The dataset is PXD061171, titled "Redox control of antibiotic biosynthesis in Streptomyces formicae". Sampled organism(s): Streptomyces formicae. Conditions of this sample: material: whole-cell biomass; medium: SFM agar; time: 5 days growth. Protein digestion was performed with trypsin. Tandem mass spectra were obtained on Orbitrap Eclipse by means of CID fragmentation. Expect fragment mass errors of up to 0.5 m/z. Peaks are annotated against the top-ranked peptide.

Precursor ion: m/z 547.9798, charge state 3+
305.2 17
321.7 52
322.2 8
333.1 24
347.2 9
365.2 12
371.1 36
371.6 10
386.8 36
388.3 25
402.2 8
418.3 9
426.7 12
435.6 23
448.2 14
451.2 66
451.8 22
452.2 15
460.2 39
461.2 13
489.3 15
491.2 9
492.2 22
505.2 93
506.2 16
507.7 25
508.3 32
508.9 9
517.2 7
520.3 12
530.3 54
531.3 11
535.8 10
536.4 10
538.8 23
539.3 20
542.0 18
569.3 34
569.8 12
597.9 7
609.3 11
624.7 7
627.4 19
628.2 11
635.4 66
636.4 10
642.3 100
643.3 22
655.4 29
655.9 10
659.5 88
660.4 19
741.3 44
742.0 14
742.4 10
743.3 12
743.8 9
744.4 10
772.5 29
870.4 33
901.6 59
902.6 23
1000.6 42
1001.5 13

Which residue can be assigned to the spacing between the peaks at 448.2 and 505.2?
A residue mass of 57.0, that of glycine (G), matches the observed gap of 57.0.

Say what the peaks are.
333.1 -> y3 +SAR; 448.2 -> y4 +D; 505.2 -> y5 +G; 642.3 -> y6 +H; 321.7 -> y6²⁺; 741.3 -> y7 +V; 371.1 -> y7²⁺; 870.4 -> y8 +E; 435.6 -> y8²⁺; 492.2 -> y9²⁺ +I; 418.3 -> b1 +[TMTpro]-L; 489.3 -> b2 +A; 659.5 -> b4 +GL; 772.5 -> b5 +I; 901.6 -> b6 +E; 451.2 -> b6²⁺; 1000.6 -> b7 +V; 569.3 -> b8²⁺ +H; 597.9 -> b9²⁺ +G; 655.4 -> b10²⁺ +D; 542.0 -> parent-H2O³⁺; 506.2 -> y5 isotope; 643.3 -> y6 isotope; 660.4 -> b4 isotope; 902.6 -> b6 isotope; 1001.5 -> b7 isotope

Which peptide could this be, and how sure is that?
[TMTpro]-LAGLIEVHGDSAR
How sure: almost certain, 99%

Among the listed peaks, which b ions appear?
b1, b2, b4, b5, b6, b7, b8, b9 and b10.